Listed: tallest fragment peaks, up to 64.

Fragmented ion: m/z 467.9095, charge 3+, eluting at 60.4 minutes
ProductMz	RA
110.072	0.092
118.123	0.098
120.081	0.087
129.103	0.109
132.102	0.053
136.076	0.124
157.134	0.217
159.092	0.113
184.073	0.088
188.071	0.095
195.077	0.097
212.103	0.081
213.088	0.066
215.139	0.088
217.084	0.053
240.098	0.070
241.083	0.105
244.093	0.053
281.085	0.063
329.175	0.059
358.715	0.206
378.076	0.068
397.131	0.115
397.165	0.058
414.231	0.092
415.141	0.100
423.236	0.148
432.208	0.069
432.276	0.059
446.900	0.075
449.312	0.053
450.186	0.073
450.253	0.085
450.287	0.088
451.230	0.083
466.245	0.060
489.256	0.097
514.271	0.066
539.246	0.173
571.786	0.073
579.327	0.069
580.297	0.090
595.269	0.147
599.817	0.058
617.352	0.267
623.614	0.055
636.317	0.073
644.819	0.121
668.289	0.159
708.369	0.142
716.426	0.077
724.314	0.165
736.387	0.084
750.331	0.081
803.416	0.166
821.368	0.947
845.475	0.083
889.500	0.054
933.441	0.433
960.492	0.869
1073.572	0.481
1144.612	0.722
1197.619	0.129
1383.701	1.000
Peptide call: QEAIDEVKRQW
Confidence: 99%
Other contenders: n/a
Modifications: none | Chemical formula: C61H96N18O20 | Calculated mass: 1400.7048 Da | Cleavages seen: 8 of 10 | Protein: Rab GTPase-binding effector protein 1 (RABEP1, Q15276) | Residues: 100-110 | Precursor neutral mass: 1400.707 Da
Marked peaks:
489.256: y3
617.352: y4
716.426: y5
358.715: y5++
845.475: y6
423.236: y6++
960.492: y7
1073.572: y8
1144.612: y9
1197.619: b10
414.231: y6-H2O++
240.098: b2-H2O
241.083: b2-NH3
539.246: b5-H2O
668.289: b6-H2O
159.092: immonium W

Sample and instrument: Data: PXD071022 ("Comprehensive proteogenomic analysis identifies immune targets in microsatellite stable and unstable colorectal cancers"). Source species: Homo sapiens. Sample conditions: material: primary tumor tissue (rectum); clinical group: rectum adenocarcinoma; extract: HLA class I peptides (W6/32 immunoprecipitation). No protease was added before measurement. Instrument = Orbitrap Ascend.